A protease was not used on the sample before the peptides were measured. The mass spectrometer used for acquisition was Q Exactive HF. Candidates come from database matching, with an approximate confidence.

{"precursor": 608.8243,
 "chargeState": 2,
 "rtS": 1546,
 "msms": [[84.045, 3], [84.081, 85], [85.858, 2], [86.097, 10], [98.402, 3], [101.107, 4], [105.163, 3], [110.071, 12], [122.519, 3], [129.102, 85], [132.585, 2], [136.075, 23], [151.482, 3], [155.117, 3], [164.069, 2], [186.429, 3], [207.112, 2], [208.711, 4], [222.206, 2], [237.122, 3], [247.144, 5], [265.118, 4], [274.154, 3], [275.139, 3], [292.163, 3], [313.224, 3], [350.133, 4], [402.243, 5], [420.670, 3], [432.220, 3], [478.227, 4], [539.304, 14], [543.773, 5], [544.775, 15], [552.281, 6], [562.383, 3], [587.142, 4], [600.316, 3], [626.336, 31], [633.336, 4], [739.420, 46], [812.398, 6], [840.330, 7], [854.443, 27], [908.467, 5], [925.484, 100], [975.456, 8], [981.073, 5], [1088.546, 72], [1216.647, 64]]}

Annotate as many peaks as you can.
y3 +NRL 402.243
y4 +H 539.304
y5 +S 626.336
y6 +L 739.420
y7 +D 854.443
y8 +A 925.484
y9 +Y 1088.546
y9^2 544.775
b2 +KY 292.163
b4 +AD 478.227
y8-NH3 908.467
b2-H2O 274.154
b2-NH3 275.139
a1 101.107
p-NH3^2 600.316
p 1216.647
internal-YAD 350.133
imm K-NH3 84.081
imm L/I 86.097
imm H 110.071
imm Y 136.075

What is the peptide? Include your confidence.
KYADLSHNRL [99%]

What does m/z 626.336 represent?
Peak m/z 626.336 -> y5: the last 5 residues (SHNRL), charge 1+.

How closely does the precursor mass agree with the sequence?
We calculate m/z 608.8253, so the error is -1.6 ppm.